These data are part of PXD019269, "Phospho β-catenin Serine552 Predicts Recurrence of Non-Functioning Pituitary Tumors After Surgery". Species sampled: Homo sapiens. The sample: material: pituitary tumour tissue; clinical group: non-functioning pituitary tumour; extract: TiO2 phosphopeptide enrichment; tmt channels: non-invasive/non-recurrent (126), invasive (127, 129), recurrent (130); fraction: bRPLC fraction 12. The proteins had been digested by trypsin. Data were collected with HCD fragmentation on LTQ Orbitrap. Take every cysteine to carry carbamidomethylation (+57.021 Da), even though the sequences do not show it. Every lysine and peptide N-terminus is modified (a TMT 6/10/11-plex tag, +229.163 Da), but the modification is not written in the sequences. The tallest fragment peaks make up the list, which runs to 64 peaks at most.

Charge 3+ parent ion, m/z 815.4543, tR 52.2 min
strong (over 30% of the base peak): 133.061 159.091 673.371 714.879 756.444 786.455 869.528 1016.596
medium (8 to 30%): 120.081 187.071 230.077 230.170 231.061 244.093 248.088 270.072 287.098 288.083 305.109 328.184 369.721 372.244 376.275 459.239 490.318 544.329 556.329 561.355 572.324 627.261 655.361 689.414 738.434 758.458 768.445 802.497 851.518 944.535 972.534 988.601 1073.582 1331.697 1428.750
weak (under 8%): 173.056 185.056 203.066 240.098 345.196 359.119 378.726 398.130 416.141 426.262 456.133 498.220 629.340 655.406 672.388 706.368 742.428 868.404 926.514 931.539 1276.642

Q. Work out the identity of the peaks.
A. y1 +K (376.275), y2 +N (490.318), y3 +A (561.355), y4 +Q (689.414), y5 +L (802.497), y6 +E (931.539), y10 (1331.697), y11 +P (1428.750), y11++ (714.879), b2 +AA (372.244), b4 +PS (556.329), b6 +VT (756.444), b7 +L (869.528), b8 +F (1016.596), y3-NH3 (544.329), y4-NH3 (672.388), y11-NH3++ (706.368), b6-H2O (738.434), b7-H2O (851.518), a8 (988.601), internal-PPSSE (498.220), internal-PPSSEE (627.261), F immonium (120.081), whole tag (230.170)

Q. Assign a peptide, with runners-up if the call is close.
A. AAPSVTLFPPSSEELQANK (99%)

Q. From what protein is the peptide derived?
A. Immunoglobulin lambda constant 2 (IGLC2, P0DOY2), residues 5 to 23 (shared; other genes: 3).

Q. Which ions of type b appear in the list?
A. b2, b4, b6, b7 and b8.

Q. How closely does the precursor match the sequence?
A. We calculate m/z 815.4528, so the error is +1.9 ppm.